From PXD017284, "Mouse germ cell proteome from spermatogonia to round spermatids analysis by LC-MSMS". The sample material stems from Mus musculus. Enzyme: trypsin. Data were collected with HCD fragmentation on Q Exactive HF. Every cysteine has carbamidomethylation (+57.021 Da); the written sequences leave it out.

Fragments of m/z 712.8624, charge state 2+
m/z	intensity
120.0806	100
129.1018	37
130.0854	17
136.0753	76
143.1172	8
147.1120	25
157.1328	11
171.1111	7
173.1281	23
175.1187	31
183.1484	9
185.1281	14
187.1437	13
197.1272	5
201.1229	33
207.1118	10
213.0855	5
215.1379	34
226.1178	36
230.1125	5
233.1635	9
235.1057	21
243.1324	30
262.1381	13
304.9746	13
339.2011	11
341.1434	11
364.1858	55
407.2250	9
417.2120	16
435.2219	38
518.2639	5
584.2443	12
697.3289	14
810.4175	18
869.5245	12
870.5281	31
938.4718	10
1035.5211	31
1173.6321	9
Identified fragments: 175.1187 is y1+; 584.2443 is y4+; 697.3289 is y5+; 810.4175 is y6+; 938.4718 is y7+; 1035.5211 is y8+; 518.2639 is y8++; 243.1324 is b2+; 215.1379 is a2+; 226.1178 is PQ internal; 339.2011 is PQI internal; 120.0806 is F immonium; 136.0753 is Y immonium
Proposed sequence: LEFPQIIYMDR
ID confidence: very strong
Calculated mass: 1423.7170 Da
Error: -4.7 ppm
Backbone bonds with an ion: 7 of 10
Protein: Ubiquitin carboxyl-terminal hydrolase 28 (Usp28, Q5I043)
Residues: 387-397
Taxon: Mus musculus
Measured neutral mass: 1423.710 Da